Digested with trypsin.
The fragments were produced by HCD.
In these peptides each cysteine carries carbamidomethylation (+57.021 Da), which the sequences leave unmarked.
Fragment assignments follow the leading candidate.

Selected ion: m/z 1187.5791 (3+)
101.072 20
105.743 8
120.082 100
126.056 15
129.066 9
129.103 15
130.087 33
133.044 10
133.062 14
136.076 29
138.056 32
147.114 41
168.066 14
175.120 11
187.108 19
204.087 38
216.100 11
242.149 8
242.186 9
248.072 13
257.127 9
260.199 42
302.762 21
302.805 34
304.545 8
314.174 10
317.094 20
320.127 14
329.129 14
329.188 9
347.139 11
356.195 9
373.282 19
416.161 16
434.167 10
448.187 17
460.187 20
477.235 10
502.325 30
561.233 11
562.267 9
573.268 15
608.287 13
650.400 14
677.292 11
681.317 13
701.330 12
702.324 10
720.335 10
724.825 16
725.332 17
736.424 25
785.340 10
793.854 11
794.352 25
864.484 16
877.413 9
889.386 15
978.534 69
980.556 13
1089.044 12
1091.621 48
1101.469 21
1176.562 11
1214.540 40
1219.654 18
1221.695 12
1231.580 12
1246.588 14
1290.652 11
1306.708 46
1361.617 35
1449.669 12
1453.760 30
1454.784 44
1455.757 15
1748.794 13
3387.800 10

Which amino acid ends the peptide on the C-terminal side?
Lysine (K).

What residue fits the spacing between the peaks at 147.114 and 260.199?
The match is leucine or isoleucine (L/I): gap 113.085, residue mass 113.084.

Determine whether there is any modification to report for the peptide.
The answer is no.

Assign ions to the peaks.
120.082 → immonium F
978.534 → y8
1091.621 → y9
1306.708 → y11
260.199 → y2
147.114 → y1
1214.540 → b11
1361.617 → b12
130.087 → y1-NH3
502.325 → y4
1453.760 → y12
736.424 → y6
1101.469 → b10
101.072 → immonium Q
373.282 → y3
187.108 → int. SV
1219.654 → y10
725.332 → b13²⁺+i
448.187 → b4
864.484 → y7
724.825 → b13²⁺
889.386 → b16-NH3²⁺
129.103 → y1-H2O
329.129 → int. CSV-H2O
320.127 → b3
248.072 → int. SC
681.317 → b12²⁺
216.100 → int. SQ
347.139 → int. CSV
677.292 → b6
133.044 → immonium C(cam)
477.235 → int. SFEI
314.174 → int. VVD
257.127 → int. QQ
242.186 → y2-H2O
356.195 → int. QLN
242.149 → int. QL

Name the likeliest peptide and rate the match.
{"DGFQQTSEHALFSCSVVDVFSQLNQSFEIIK": 0.99}

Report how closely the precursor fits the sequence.
That is an error of +6.3 ppm, since the calculated m/z is 1187.5716.

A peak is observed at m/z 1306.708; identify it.
Peak m/z 1306.708 -> y11: the last 11 residues (SQLNQSFEIIK), charge 1+.

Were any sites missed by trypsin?
None present.